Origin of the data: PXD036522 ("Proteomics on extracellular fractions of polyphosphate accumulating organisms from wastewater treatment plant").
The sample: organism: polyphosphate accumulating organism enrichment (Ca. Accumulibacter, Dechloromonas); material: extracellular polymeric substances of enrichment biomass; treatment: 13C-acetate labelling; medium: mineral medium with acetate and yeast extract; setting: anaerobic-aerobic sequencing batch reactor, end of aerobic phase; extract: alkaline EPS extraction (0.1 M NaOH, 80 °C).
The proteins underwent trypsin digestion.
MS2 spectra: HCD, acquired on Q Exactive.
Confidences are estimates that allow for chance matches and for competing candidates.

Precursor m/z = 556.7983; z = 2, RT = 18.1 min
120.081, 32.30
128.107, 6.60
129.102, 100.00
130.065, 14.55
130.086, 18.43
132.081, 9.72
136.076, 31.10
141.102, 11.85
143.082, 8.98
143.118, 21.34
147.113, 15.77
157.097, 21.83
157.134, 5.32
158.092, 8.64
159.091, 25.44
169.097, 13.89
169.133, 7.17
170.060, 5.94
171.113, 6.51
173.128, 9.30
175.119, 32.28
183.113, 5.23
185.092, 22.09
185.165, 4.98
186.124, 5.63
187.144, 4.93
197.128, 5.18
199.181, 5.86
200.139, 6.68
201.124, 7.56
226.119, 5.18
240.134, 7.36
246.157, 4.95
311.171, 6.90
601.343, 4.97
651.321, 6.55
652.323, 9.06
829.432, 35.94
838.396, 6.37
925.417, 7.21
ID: SPVPMQNALR
P(correct): 90%
Modifications: none | Molecular formula: C47H81N15O14S | Calculated mass: 1111.5808 Da | Precursor error: +1.1 ppm | Bonds covered: 4 of 9
Annotation:
120.081, 32.30 [?]
128.107, 6.60 [?]
129.102, 100.00 [?]
130.065, 14.55 [?]
130.086, 18.43 [?]
132.081, 9.72 [?]
136.076, 31.10 [?]
141.102, 11.85 [?]
143.082, 8.98 [?]
143.118, 21.34 [?]
147.113, 15.77 [?]
157.097, 21.83 [a2]
157.134, 5.32 [?]
158.092, 8.64 [y1-17]
159.091, 25.44 [?]
169.097, 13.89 [?]
169.133, 7.17 [?]
170.060, 5.94 [?]
171.113, 6.51 [?]
173.128, 9.30 [?]
175.119, 32.28 [y1]
183.113, 5.23 [?]
185.092, 22.09 [b2]
185.165, 4.98 [?]
186.124, 5.63 [?]
187.144, 4.93 [?]
197.128, 5.18 [?]
199.181, 5.86 [?]
200.139, 6.68 [?]
201.124, 7.56 [?]
226.119, 5.18 [?]
240.134, 7.36 [?]
246.157, 4.95 [?]
311.171, 6.90 [?]
601.343, 4.97 [y5]
651.321, 6.55 [?]
652.323, 9.06 [?]
829.432, 35.94 [y7]
838.396, 6.37 [?]
925.417, 7.21 [?]